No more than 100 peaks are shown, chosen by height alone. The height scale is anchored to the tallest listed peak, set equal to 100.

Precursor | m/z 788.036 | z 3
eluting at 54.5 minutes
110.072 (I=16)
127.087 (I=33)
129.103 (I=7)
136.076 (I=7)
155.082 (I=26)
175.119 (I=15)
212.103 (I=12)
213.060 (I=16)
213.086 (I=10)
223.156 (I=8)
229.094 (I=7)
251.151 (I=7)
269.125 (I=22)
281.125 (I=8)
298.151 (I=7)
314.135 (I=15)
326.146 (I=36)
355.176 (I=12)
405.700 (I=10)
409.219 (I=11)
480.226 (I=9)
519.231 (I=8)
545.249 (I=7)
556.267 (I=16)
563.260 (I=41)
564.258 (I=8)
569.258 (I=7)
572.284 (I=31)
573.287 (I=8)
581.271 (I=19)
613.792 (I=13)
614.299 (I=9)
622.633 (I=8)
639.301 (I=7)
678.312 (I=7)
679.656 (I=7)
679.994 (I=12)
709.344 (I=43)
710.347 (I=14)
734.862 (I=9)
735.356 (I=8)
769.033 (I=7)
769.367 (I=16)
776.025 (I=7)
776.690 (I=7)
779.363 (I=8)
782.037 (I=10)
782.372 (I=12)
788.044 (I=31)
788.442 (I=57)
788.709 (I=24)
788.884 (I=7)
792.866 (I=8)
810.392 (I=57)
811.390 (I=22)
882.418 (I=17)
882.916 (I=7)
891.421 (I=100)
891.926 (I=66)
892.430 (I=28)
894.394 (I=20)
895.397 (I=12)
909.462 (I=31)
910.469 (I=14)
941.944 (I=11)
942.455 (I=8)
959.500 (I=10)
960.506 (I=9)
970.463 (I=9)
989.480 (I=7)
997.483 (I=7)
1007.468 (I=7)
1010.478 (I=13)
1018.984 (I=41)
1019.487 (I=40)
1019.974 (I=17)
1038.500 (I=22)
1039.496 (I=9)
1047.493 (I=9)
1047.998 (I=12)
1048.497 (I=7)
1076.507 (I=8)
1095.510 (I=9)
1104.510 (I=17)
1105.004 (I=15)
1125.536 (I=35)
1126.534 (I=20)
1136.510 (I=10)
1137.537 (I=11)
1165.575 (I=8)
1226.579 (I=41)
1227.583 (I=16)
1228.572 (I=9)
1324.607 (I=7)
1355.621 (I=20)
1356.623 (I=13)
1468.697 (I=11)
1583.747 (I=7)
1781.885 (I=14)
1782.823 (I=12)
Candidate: GPGGGPGTPTDLETSEVTHYSFR
Reliability: 98%
Modified residues: none
Calculated monoisotopic mass: 2361.0873 Da
Intensity explained: 74%
Backbone bonds with an ion: 21 of 22
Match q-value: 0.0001
Protein match: Collagen alpha-1(XII) chain (col12a1b, A0A8M6YUY1)
Position in protein: 1382-1404
Precursor neutral mass: 2361.086 Da
Residues whose order the peaks leave open: S21-F22
Matched peaks: y15^2 891.421, y15^2 13C 891.926, y6 810.392, y5 709.344, y10 1226.579, y18^2 1018.984, y18^2 13C 1019.487, b5 326.146, y9 1125.536, a2 127.087, y4 572.284, y7 909.462, y15^2 13C2 892.430, b2 155.082, b4 269.125, y8 1038.500, y6 13C 811.390, y11 1355.621, y9 13C 1126.534, b11 894.394, b8 581.271, y15-H2O^2 882.418, y21^2 1104.510, y10 13C 1227.583, immonium H 110.072, y22^3 13C 769.367, internal-PTD 314.135, y1 175.119, y21^2 13C 1105.004, y5 13C 710.347, y7 13C 910.469, y10^2 613.792, y18-NH3^2 1010.478, y11 13C 1356.623, b11 13C 895.397, y5^2 355.176, b3 212.103, y19^2 13C 1047.998, precursor-H2O^3 13C 782.372, y12 1468.697, y3 409.219, y16^2 941.944, y6^2 405.700, precursor-H2O^3 782.037, b13 1136.510, y8 13C 1039.496, y19^2 1047.493, b7 480.226, y21-H2O^2 1095.510, y12^2 734.862, y10^2 13C 614.299, y17^2 970.463, y4 13C 573.287, b10 779.363, immonium Y 136.076, y13 1583.747, b12 1007.468, internal-PGTPTD 569.258, b9 678.312, b12-H2O 989.480, a5 298.151, y22^3 769.033, y19^2 13C2 1048.497, y15-H2O^2 13C 882.916, b15 1324.607

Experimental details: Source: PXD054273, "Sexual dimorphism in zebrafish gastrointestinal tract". Sample source (organism): Danio rerio. Recorded for this sample: material: gastrointestinal tract. The sample was digested using trypsin. Peptides were fragmented with HCD and the spectra were recorded on Q Exactive HF.